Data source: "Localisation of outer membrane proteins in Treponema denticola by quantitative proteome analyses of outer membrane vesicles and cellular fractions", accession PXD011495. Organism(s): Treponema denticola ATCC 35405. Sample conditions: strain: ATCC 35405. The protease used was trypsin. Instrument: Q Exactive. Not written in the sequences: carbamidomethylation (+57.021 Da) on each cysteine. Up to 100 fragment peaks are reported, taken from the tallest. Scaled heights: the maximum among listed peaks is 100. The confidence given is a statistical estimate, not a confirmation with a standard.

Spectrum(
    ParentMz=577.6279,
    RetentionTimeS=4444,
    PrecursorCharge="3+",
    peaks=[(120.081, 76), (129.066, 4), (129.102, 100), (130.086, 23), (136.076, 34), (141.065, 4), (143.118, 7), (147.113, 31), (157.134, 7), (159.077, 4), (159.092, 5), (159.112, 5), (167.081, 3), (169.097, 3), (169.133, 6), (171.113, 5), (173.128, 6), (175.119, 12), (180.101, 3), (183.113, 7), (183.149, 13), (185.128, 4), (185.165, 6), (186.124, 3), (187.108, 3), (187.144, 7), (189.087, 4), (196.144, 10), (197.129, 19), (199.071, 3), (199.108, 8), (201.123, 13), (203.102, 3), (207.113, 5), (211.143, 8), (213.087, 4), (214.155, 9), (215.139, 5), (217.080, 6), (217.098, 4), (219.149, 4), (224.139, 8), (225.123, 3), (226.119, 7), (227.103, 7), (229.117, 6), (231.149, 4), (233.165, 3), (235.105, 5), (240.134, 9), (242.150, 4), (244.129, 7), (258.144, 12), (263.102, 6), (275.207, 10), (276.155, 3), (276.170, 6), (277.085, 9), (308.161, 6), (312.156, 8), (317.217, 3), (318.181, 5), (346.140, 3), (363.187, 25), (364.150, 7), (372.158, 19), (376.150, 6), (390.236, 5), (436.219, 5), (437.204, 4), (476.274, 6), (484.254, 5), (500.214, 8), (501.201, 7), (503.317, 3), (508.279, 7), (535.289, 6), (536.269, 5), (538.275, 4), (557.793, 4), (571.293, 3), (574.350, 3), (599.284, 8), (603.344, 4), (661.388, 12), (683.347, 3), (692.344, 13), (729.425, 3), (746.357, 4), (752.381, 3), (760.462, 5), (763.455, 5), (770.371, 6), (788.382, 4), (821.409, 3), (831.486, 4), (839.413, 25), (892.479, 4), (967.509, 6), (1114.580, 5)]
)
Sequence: QLM(+15.99)EVFKFDTISEK
Reliability: 99%
Close rivals: none
Theoretical neutral mass: 1729.8597 Da; Matched intensity: 49%; Bond coverage: 9 of 13; Species: Bos taurus; Order not fixed by the main ion series: Q1-L2, M3-V5, D9-T10
Ions assigned:
- 129.102: y1-H2O
- 120.081: immonium F
- 147.113: y1
- 363.187: y3
- 839.413: y7
- 130.086: y1-NH3
- 372.158: b3-NH3
- 692.344: y6
- 258.144: y2-H2O
- 214.155: a2
- 224.139: b2-H2O
- 500.214: b4-H2O
- 599.284: b5-H2O
- 501.201: b4-NH3
- 364.150: internal-FDT
- 967.509: y8
- 476.274: y4
- 376.150: internal-M(+15.99)EV
- 1114.580: y9
- 484.254: y8++
- 746.357: b6-H2O
- 557.793: y9++
- 242.150: b2
- 225.123: b2-NH3
- 821.409: y7-H2O
- 276.155: y2
- 346.140: internal-FDT-H2O